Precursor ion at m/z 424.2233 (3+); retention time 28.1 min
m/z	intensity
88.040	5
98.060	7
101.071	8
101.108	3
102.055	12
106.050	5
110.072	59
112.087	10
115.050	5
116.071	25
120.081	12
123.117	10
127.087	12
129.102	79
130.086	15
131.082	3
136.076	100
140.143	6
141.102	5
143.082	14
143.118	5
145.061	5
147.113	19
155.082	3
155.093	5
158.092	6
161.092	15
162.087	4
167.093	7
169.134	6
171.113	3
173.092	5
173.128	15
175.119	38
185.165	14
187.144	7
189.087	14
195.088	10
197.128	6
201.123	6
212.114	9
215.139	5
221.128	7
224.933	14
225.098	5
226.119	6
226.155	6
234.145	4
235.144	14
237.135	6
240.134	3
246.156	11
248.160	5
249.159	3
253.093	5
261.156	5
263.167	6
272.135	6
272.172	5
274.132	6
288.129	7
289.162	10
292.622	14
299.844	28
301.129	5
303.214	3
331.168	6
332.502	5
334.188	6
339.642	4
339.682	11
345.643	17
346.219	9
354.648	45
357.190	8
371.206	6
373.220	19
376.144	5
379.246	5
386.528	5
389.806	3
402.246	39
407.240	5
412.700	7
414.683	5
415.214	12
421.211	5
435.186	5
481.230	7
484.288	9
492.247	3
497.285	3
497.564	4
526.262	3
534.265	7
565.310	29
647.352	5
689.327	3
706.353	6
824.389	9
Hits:
* KKGDNYYLNR (prob. 0.99)
Modified residues: none | Monoisotopic mass: 1269.6466 Da | Share of listed intensity explained: 31% | Protein match: Phenylalanine--tRNA ligase, mitochondrial (FARS2, O95363) | Protein positions: 139-148 | Precursor neutral mass: 1269.648 Da | Order not shown by the fragments: G3-Y6
Identified fragments: 175.119 = y1, 289.162 = y2, 402.246 = y3, 565.310 = y4, 129.102 = b2++, 706.353 = b6, 158.092 = y1-NH3, 272.135 = y2-NH3, 526.262 = b5-NH3, 689.327 = b6-NH3, 101.108 = a1, 88.040 = Imm-D, 112.087 = Imm-R-NH3, 136.076 = Imm-Y

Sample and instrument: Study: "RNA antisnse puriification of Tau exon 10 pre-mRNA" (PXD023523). The sample originates from Homo sapiens. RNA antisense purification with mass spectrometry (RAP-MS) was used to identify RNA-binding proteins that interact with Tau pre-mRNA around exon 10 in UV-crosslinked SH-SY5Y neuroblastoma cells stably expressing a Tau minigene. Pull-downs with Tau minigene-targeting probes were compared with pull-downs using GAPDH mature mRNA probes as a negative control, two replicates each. Recorded for this sample: strain: SH-SY5Y; material: cells; genotype: stably expressing Tau minigene; treatment: GAPDH mRNA probe pull-down (control); extract: RNA antisense purification after UV crosslinking. Protein cleavage by trypsin. Fragmentation: HCD; instrument: Q Exactive HF.